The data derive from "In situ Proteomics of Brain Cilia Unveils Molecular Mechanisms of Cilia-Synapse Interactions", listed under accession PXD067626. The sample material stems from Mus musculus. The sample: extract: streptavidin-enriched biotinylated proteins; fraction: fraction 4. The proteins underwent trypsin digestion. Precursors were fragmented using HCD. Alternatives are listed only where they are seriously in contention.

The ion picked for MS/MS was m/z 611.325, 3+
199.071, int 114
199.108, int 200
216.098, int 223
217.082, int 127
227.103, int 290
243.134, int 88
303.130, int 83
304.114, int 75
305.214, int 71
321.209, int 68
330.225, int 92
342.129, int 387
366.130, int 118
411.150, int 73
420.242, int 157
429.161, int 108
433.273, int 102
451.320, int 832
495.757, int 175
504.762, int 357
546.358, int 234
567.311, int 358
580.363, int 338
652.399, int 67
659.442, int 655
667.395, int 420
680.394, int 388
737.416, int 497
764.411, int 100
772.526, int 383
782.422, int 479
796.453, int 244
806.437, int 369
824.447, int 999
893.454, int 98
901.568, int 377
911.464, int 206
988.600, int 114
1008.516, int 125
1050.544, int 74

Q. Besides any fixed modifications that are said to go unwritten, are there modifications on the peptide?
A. Yes. To be listed: a TMTpro tag on the N-terminus and a TMTpro tag on K11.

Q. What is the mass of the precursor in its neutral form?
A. From (m/z − 1.00728) × 3 we get 1830.953 Da.

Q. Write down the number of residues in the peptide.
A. Residues: 11.

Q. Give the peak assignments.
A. 199.071 (SE-H2O internal); 199.108 (PE-CO internal); 217.082 (SE internal); 227.103 (PE internal); 305.214 (cleaved tag); 342.129 (PED internal); 420.242 (b1); 429.161 (SPED internal); 451.320 (y1); 495.757 (y6-H2O^2+); 504.762 (y6^2+); 567.311 (b2); 580.363 (y2); 652.399 (a3); 667.395 (y3); 680.394 (b3); 737.416 (b4); 764.411 (y4-H2O); 782.422 (y4); 796.453 (a5); 806.437 (b5-H2O); 824.447 (b5); 893.454 (y5-H2O); 911.464 (y5); 1008.516 (y6); 1050.544 (b7)

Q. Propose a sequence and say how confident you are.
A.
* [+304.2071]-DFLGSPEDSEK[+304.2071] (prob. 99%)

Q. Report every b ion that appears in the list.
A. b1, b2, b3, b4, b5 and b7.